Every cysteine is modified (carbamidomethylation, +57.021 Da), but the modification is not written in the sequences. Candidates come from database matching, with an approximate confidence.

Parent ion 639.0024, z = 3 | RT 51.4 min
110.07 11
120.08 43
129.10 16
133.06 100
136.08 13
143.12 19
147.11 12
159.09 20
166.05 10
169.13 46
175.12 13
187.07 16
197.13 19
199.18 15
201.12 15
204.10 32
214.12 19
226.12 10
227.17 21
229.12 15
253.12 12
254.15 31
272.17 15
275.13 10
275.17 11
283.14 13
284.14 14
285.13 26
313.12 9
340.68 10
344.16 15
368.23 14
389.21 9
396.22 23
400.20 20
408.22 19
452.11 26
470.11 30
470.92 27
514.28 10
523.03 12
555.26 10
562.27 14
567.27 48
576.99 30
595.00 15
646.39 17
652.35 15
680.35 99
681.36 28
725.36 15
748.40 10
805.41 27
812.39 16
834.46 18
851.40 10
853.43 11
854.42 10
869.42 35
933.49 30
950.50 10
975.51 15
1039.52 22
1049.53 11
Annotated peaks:
immonium H: 110.07
immonium F: 120.08
y1-H2O: 129.10
y1: 147.11
int(PVG): 254.15
b5-H2O++: 275.13
int(PQG): 283.14
b5++: 284.14
b2: 285.13
b6++: 340.68
b7++: 389.21
int(PQGL): 396.22
y3: 408.22
y4: 555.26
b5: 567.27
a6: 652.35
b6: 680.35
y6: 725.36
y7-CH4SO: 748.40
y8-CH4SO: 805.41
y7: 812.39
y8-H2O: 851.40
y8: 869.42
b9: 933.49
y10: 1039.52
ID: HFPQGLPVGIGSGLM(+15.99)FNK
Confidence: near certain
Competing matches: none found
Mods: oxidation on M15
Chemical formula: C88H135N23O23S
Calculated mass: 1913.9822 Da
Bonds covered: 12 of 17
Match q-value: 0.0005
Precursor neutral mass: 1913.985 Da
Residues the ladder does not order: H1-F2, P3-G5, G13-L14, F16-N17

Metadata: Digest: trypsin. Instrument used: Q Exactive. Fragmentation used: HCD.